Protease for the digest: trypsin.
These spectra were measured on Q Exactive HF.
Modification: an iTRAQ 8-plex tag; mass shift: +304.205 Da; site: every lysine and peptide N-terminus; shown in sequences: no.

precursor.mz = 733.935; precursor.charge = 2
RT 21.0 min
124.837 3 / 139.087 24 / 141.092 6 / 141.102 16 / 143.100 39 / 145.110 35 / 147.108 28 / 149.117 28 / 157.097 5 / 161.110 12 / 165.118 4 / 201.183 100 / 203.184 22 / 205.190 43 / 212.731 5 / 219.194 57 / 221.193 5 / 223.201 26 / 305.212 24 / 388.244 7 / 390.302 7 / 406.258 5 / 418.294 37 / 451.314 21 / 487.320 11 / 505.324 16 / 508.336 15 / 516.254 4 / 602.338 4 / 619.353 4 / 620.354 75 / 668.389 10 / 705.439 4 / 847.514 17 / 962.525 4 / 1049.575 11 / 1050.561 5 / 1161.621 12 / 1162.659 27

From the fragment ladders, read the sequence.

With m/z 733.935 and charge 2+, the precursor has a neutral mass of 1465.855 Da.

Take water plus a proton (19.018) as the start and read the y series from the C-terminus:
y1 451.314: +432.296 = K(+304.21)
y2 508.336: +57.022 = G
y? 847.514: +339.178 = a gap (residues unknown)
y? 1049.575: +202.061 = a mass that would fit A + M, or C + V, or D + S
Gap between the last y ion and the whole peptide (MH+): 417.29 = L/I with the terminal +304.21

b-ion ladder, read starting at the N-terminus, from a single proton (1.007):
b1 418.294: +417.287 = L/I with the terminal +304.21
b2 505.324: +87.030 = S
b3 620.354: +115.030 = D

These singly charged ions give only part of the sequence: LSD[339.178]GK. I and L are not distinguished.

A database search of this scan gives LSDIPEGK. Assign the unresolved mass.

339.178 Da is IPE, whose residues add up to 339.179.
The peptide's calculated mass is 1465.860 Da.

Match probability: 98%
Peaks accounted for: 305.212 = cleaved tag, 390.302 = a1, 418.294 = b1, 451.314 = y1, 487.320 = b2-H2O, 505.324 = b2, 508.336 = y2, 602.338 = b3-H2O, 620.354 = b3, 847.514 = y5, 1049.575 = y7